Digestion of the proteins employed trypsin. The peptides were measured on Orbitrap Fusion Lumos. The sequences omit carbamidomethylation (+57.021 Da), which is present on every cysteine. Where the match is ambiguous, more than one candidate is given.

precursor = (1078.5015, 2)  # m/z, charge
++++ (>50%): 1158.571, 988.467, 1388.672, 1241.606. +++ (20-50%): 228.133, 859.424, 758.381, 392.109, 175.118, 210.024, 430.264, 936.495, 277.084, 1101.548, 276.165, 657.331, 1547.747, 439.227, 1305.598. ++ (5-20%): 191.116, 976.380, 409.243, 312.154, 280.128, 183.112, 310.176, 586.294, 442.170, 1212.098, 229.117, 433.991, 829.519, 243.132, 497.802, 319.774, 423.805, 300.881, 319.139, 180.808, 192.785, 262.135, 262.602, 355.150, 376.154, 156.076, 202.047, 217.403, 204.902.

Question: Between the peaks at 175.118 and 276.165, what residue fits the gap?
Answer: Difference 101.047, in line with threonine (T) (residue mass 101.048).

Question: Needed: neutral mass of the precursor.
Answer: Using (m/z − 1.00728) × 2, the mass is 2154.988 Da.

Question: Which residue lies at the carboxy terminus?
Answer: The residue is arginine (R).

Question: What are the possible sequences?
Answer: INFGNGTFM[Oxidation]GIETTAFYTR (high, 99%)

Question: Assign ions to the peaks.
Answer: y1+ = 175.118, b2+ = 228.133, IE internal = 243.132, y2+ = 276.165, NFG internal = 319.139, y3+ = 439.227, y4+ = 586.294, y5+ = 657.331, y6+ = 758.381, y7+ = 859.424, y8+ = 988.467, y9+ = 1101.548, y10+ = 1158.571, y11-CH4SO+ = 1241.606, y11+ = 1305.598, y12-CH4SO+ = 1388.672

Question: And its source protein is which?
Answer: TonB-dependent receptor, plug (Fjoh_0928, A5FLE9), residues 526 to 544.

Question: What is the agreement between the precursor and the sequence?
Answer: The mass error is -7.4 ppm, as the calculated m/z is 1078.5095.

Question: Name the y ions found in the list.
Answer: y1, y2, y3, y4, y5, y6, y7, y8, y9, y10 and y11.

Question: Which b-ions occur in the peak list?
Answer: b2.